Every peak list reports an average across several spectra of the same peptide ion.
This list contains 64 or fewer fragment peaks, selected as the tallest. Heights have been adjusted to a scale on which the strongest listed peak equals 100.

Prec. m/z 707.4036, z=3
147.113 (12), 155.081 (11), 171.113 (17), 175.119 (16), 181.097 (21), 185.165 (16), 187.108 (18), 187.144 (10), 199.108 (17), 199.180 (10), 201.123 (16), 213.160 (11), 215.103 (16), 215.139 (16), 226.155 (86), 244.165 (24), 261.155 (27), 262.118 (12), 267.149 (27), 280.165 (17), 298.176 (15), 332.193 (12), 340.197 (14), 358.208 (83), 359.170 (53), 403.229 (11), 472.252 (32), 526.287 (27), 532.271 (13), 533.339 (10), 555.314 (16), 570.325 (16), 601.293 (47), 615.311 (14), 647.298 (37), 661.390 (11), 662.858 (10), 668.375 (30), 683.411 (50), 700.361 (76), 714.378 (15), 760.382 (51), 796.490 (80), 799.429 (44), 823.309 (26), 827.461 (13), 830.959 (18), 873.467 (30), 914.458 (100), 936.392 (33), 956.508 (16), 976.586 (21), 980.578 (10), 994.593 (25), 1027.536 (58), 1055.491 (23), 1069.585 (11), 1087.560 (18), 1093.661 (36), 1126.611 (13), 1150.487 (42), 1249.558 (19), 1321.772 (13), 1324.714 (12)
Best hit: LKDGVGLLPTVLDVVENPKN
Posterior probability: 0.99
Elemental formula: C95H162N24O30 | Cleavages seen: 12 of 19 | Residues the ladder does not order: L1-G6, P9-T10, K19-N20
Peak annotations: y2 +KN 261.155 | y3 +P 358.208 | y4 +N 472.252 | y5 +E 601.293 | y6 +V 700.361 | y7 +V 799.429 | y8 +D 914.458 | y9 +L 1027.536 | y10 +V 1126.611 | y12 +PT 1324.714 | y12 2+ 662.858 | b6 570.325 | b7 +L 683.411 | b8 +L 796.490 | b10 +PT 994.593 | b11 +V 1093.661 | b13 +LD 1321.772 | b13 2+ 661.390 | y3-H2O 340.197 | b4-NH3 2+ 199.108 | b10-H2O 976.586 | int(GL) 171.113 | int(VL-CO) 185.165 | int(DV-CO) 187.108 | int(TV) 201.123 | int(VL) 213.160 | int(DV) 215.103 | int(PK) 226.155 | int(PTV-H2O) 280.165 | int(PTV) 298.176 | int(PTVLD) 526.287

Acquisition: Species of origin: Escherichia coli. Frag. method: HCD.